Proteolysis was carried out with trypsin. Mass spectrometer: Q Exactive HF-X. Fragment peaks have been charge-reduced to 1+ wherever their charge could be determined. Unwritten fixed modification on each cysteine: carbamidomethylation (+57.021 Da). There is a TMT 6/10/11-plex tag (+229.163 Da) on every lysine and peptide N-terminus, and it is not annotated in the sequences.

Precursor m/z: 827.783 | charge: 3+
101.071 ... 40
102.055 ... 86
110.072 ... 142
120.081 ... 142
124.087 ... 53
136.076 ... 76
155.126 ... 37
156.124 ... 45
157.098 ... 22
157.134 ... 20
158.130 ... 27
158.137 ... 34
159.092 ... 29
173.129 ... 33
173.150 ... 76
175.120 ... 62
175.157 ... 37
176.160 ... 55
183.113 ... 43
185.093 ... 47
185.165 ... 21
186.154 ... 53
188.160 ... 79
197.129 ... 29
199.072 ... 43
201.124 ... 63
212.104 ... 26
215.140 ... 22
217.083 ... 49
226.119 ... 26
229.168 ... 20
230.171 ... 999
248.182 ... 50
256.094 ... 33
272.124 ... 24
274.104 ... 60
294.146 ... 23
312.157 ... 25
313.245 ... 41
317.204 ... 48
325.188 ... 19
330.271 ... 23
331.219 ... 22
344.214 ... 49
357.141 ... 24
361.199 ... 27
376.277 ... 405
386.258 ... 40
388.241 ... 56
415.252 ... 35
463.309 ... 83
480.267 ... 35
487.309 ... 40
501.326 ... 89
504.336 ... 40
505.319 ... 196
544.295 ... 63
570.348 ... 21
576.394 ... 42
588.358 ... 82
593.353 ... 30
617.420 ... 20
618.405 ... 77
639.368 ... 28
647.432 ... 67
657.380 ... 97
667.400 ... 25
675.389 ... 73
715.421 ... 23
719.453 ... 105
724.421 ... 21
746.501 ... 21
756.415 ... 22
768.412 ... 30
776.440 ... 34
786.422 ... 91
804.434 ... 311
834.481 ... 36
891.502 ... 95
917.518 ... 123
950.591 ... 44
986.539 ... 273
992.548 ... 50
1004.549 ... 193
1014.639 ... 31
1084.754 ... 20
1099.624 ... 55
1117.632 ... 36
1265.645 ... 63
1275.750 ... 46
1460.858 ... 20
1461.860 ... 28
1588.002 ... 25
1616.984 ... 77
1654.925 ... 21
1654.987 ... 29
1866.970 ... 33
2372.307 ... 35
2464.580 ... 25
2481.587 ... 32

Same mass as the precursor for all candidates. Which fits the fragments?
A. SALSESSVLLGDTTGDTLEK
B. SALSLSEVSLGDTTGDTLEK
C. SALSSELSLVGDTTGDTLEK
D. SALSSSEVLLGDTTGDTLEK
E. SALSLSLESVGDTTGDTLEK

C fits best.

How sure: near certain, 99%
Peak labels:
E immonium: 102.055
whole tag: 230.171
int GDT-H2O: 256.094
int VGD: 272.124
int GDT: 274.104
b1: 317.204
y1: 376.277
b2: 388.241
y2-H2O: 487.309
b3: 501.326
y2: 505.319
b4-H2O: 570.348
b4: 588.358
y3: 618.405
b5-H2O: 657.380
b5: 675.389
y4: 719.453
a6: 776.440
b6-H2O: 786.422
b6: 804.434
y5: 834.481
y6: 891.502
b7: 917.518
b8-H2O: 986.539
y7: 992.548
b8: 1004.549
b9-H2O: 1099.624
b9: 1117.632
y10: 1265.645